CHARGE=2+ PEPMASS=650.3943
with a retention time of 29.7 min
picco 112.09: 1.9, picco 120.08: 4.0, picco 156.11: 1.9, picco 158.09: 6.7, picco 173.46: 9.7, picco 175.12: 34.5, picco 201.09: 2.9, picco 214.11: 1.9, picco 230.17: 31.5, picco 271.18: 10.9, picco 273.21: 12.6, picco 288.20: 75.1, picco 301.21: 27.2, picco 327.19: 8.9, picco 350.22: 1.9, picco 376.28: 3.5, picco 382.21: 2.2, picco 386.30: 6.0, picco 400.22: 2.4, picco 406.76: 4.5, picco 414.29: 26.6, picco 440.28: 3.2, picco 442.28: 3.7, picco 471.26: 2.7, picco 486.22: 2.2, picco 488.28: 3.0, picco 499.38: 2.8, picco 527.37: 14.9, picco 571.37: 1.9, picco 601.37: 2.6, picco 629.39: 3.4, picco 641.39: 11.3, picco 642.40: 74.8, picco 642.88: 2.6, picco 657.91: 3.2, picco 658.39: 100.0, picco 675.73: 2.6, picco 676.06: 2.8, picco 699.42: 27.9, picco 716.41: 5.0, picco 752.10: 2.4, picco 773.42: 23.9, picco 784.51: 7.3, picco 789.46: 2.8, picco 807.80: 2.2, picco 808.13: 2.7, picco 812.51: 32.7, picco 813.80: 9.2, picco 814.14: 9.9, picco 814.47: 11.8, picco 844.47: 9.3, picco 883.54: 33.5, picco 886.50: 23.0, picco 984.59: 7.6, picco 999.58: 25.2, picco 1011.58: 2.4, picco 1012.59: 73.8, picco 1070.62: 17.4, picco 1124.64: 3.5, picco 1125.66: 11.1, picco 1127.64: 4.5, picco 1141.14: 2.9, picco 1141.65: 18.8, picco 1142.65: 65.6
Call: [TMT6plex]-ALIDGLAEIR [0.99]
Calculated mass: 1298.7761 Da | Precursor mass error: -1.6 ppm | Explained intensity: 75% | Cleavages seen: 9 of 9 | Species: Chaetomium thermophilum | Stretches of unproven order: none
What each peak is: 175.12 = y1, 288.20 = y2, 488.28 = y4, 601.37 = y5, 658.39 = y6, 773.42 = y7, 886.50 = y8, 999.58 = y9, 301.21 = b1, 414.29 = b2, 527.37 = b3, 642.40 = b4, 699.42 = b5, 812.51 = b6, 883.54 = b7, 1012.59 = b8, 1125.66 = b9, 158.09 = y1-NH3, 271.18 = y2-NH3, 400.22 = y3-NH3, 471.26 = y4-NH3, 273.21 = a1, 386.30 = a2, 499.38 = a3, 784.51 = a6, 984.59 = a8, 641.39 = parent-H2O++, 201.09 = int. AE, 112.09 = imm R-NH3, 230.17 = tag ion

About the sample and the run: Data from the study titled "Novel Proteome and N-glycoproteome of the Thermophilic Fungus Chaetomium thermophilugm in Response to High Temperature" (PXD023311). Sample species: Thermochaetoides thermophila. The peptides come from proteins digested with trypsin. The mass spectrometer used was Q Exactive Plus, with HCD as the fragmentation method.